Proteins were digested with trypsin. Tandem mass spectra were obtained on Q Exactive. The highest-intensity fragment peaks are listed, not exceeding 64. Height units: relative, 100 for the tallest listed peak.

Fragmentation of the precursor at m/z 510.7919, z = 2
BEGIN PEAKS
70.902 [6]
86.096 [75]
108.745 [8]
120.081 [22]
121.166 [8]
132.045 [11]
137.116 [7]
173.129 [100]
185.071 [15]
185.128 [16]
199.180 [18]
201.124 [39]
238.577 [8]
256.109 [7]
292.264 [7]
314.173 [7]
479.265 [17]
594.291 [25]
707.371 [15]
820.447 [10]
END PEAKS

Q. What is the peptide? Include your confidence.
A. SLLIDFFR[Label:13C(6)15N(4)] - 99%

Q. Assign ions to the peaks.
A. 86.096 immonium L/I; 120.081 immonium F; 173.129 a2; 185.128 y1; 201.124 b2; 479.265 y3; 594.291 y4; 707.371 y5; 820.447 y6

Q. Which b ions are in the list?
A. b2.

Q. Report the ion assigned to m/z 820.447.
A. m/z 820.447: y6, the last 6 residues (LIDFFR), charge 1+.

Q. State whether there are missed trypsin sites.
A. Missed cleavages: none.